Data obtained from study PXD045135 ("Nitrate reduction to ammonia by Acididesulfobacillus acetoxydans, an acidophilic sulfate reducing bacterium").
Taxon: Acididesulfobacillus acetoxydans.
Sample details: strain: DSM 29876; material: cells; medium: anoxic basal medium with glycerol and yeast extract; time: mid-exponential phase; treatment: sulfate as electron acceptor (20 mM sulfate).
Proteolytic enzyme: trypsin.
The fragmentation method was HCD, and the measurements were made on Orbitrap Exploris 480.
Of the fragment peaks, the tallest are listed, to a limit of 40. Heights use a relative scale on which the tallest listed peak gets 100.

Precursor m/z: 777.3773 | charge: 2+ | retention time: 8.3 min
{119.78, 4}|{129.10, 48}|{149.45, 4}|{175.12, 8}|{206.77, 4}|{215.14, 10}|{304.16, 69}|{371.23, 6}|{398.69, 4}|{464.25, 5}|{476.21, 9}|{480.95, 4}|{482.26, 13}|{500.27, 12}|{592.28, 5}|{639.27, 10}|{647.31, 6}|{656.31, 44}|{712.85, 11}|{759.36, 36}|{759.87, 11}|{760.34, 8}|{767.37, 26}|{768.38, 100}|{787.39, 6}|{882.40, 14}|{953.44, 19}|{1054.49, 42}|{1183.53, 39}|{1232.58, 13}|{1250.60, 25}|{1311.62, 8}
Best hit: ELKETADKYGDER, 0.99
Mods: none; Mass error: +2.0 ppm; Intensity explained: 79%; Cleavages seen: 11 of 12; Protein match: DNA topoisomerase (ATP-hydrolyzing) (DEACI_2840, A0A8S0X065); Residues: 470-482; Organism: Acididesulfobacillus acetoxydans; Measured neutral mass: 1552.740 Da; Order not fixed by the main ion series: G10-D11
Assignments:
175.12  y1
304.16  y2
476.21  y4
639.27  y5
767.37  y6
882.40  y7
953.44  y8
1054.49  y9
1183.53  y10
592.28  y10^2
1311.62  y11
656.31  y11^2
712.85  y12^2
371.23  b3
500.27  b4
787.39  b7
1250.60  b11
647.31  y11-H2O^2
482.26  b4-H2O
1232.58  b11-H2O
215.14  a2
768.38  prec-H2O^2